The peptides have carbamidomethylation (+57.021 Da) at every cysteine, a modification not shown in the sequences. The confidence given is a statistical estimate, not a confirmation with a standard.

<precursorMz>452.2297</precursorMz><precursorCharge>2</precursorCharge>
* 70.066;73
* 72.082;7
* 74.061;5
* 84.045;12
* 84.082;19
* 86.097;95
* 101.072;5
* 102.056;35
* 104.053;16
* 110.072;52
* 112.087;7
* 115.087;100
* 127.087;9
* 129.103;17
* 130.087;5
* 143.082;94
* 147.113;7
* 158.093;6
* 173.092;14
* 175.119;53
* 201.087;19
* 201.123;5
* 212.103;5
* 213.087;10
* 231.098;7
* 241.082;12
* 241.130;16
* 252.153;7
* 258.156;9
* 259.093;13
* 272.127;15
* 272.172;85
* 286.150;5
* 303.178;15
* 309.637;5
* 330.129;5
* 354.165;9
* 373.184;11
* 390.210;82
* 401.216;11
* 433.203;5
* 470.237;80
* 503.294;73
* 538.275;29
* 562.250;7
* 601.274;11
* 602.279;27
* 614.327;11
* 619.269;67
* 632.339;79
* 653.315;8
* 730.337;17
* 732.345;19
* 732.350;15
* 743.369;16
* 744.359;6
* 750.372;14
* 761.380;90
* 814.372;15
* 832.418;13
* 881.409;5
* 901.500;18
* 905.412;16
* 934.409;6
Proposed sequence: AAEELSQR
Estimated confidence: very high, 98%
Formula: C36H62N12O15 | Monoisotopic mass: 902.4458 Da | Matched intensity: 56% | Bond coverage: 7 of 7 | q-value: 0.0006 | From protein: Alkyl hydroperoxide reductase subunit F (ahpF, A0A7H8UJW1) | Observed mass: 902.445 Da
Explained peaks: {"84.05": "imm. E-H2O", "86.10": "imm. L/I", "101.07": "imm. Q", "102.06": "imm. E", "112.09": "imm. R-NH3", "115.09": "a2", "143.08": "b2", "158.09": "y1-NH3", "173.09": "internal AE-CO", "175.12": "y1", "201.09": "internal AE", "201.12": "internal LS", "231.10": "internal EE-CO", "241.08": "internal EE-H2O", "252.15": "y4^2", "259.09": "internal EE", "272.13": "b3", "286.15": "y2-NH3", "303.18": "y2", "330.13": "internal AEE", "373.18": "y3-NH3", "390.21": "y3", "503.29": "y4", "614.33": "y5-H2O", "632.34": "y5", "743.37": "y6-H2O", "744.36": "y6-NH3", "761.38": "y6", "832.42": "y7"}

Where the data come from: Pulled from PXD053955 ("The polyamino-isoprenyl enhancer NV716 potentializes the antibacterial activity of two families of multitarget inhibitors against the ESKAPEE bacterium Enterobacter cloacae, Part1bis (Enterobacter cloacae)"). organism=Enterobacter cloacae. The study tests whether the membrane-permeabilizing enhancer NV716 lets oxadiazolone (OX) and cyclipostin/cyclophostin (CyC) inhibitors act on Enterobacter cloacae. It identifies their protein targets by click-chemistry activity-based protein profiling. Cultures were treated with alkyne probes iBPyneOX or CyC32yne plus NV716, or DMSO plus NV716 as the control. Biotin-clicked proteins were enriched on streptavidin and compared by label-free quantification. Conditions of this sample: strain: ATCC 23355; material: cell lysate; extract: streptavidin enrichment of click-labelled proteins. The digesting enzyme was trypsin. Which instrument? Q Exactive Plus. Note that fragments of known charge are reported as if singly charged.